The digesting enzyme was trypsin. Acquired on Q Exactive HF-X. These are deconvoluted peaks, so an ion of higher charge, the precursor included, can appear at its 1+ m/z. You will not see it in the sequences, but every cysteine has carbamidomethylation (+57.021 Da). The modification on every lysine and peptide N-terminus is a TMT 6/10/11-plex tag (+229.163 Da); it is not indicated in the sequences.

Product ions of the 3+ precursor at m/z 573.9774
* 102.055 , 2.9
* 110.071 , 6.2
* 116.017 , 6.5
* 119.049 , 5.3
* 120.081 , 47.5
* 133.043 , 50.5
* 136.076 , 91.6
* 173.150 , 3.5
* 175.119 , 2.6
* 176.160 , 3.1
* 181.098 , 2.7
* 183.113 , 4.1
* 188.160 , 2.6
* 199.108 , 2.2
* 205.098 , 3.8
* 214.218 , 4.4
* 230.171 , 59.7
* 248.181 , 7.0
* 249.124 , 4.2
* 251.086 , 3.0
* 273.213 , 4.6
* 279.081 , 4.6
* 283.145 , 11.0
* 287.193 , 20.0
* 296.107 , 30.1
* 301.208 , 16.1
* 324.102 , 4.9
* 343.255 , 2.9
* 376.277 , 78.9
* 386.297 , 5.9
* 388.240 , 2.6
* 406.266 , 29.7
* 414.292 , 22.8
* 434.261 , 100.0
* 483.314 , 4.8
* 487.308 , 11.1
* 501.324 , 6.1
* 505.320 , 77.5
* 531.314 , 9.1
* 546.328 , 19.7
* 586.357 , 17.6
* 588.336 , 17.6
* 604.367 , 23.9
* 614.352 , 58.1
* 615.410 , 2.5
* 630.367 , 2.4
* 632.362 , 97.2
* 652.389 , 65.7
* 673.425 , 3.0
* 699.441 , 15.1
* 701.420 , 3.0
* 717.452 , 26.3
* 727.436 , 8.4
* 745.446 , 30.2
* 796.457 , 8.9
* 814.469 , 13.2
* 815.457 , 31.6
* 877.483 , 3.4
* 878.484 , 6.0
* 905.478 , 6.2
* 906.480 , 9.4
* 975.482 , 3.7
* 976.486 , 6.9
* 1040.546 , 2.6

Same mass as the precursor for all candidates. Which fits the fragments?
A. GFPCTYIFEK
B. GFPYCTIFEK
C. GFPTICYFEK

(C)
Matched ions (b and y): 6 for A, 6 for B and 11 for C.

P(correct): 0.99
Annotated peaks: 376.277 = y1 | 505.320 = y2 | 652.389 = y3 | 815.457 = y4 | 975.482 = y5 | 287.193 = b1 | 434.261 = b2 | 531.314 = b3 | 632.362 = b4 | 745.446 = b5 | 905.478 = b6 | 487.308 = y2-H2O | 614.352 = b4-H2O | 727.436 = b5-H2O | 406.266 = a2 | 604.367 = a4 | 717.452 = a5 | 877.483 = a6 | 181.098 = internal PT-H2O | 199.108 = internal PT | 296.107 = internal CY-CO | 324.102 = internal CY | 102.055 = E immonium | 120.081 = F immonium | 133.043 = C(cam) immonium | 136.076 = Y immonium | 230.171 = cleaved tag